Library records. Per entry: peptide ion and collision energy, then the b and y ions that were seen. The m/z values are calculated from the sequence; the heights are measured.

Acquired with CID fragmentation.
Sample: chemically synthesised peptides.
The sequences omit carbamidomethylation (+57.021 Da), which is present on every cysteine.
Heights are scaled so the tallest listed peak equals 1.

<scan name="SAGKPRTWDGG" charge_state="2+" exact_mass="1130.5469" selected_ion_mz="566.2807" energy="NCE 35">
<mzs>159.076 216.098 221.126 248.088 299.177 344.193 346.162 349.701 394.688 434.167 441.246 442.741 458.735 487.246 500.254 522.765 528.765 535.215 597.347 691.316 698.394 788.369 884.474 916.464 973.485 999.501 1044.522 1056.522</mzs>
<intensities>0.001 0.006 0.001 0.004 0.004 0.016 0.001 0.004 0.008 0.009 0.009 0.026 0.038 0.220 0.412 0.060 0.026 0.025 0.016 0.014 0.016 1.000 0.013 0.011 0.061 0.006 0.001 0.001</intensities>
<ann>"b2" "b3" "b5^2" "y3" "b6^2" "b4" "y6^2" "b7^2" "y7^2" "y4" "b5" "b8^2" "y8^2" "y9^2" "b9^2" "y10^2" "b10^2" "y5" "b6" "y6" "b7" "y7" "b8" "y8" "y9" "b9" "y10" "b10"</ann>
</scan>

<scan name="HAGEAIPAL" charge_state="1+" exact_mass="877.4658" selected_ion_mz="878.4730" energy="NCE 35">
<mzs>266.125 300.192 395.167 413.276 466.204 484.313 579.289 613.356 670.377 676.341 741.414 747.378</mzs>
<intensities>0.001 0.027 0.032 0.003 0.098 0.001 1.000 0.001 0.009 0.018 0.003 0.075</intensities>
<ann>"b3" "y3" "b4" "y4" "b5" "y5" "b6" "y6" "y7" "b7" "y8" "b8"</ann>
</scan>

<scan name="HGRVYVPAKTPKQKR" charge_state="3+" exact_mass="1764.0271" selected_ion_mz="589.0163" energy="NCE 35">
<mzs>175.119 280.187 307.164 328.714 379.238 405.224 431.272 440.743 478.804 504.791 527.330 555.314 559.367 576.864 603.841 656.420 658.396 667.888 712.389 731.917 757.468 795.965 814.491 880.479 885.563 956.600 1008.574 1053.653 1109.621</mzs>
<intensities>0.055 0.016 0.063 0.061 0.240 0.059 0.092 0.227 0.047 0.301 0.336 0.684 0.116 0.300 0.024 1.000 0.051 0.090 0.404 0.027 0.308 0.659 0.083 0.310 0.056 0.091 0.283 0.030 0.046</intensities>
<ann>"y1" "y4^2" "b5^2" "y5^2" "y6^2" "b7^2" "y3" "b8^2" "y8^2" "b9^2" "y9^2" "b10^2" "y4" "y10^2" "b11^2" "y5" "y11^2" "b12^2" "b6" "b13^2" "y6" "b14^2" "y14^2" "b8" "y7" "y8" "b9" "y9" "b10"</ann>
</scan>

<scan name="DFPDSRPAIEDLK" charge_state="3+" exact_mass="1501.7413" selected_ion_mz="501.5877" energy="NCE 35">
<mzs>147.113 188.116 260.197 263.103 309.179 359.661 360.155 375.224 393.224 443.706 471.274 475.182 504.266 514.790 562.214 564.770 572.304 617.350 620.830 622.283 688.388 694.364 718.315 785.440 815.368 886.405 941.541</mzs>
<intensities>0.001 0.001 0.024 0.108 0.002 0.008 0.008 0.002 0.006 0.008 0.006 0.005 0.001 0.032 0.001 0.002 0.028 0.003 1.000 0.042 0.003 0.001 0.003 0.006 0.001 0.001 0.001</intensities>
<ann>"y1" "y3^2" "y2" "b2" "y5^2" "b6^2" "b3" "y3" "y7^2" "b8^2" "y8^2" "b4" "y4" "y9^2" "b5" "b10^2" "y10^2" "y5" "y11^2" "b11^2" "y6" "y12^2" "b6" "y7" "b7" "b8" "y8"</ann>
</scan>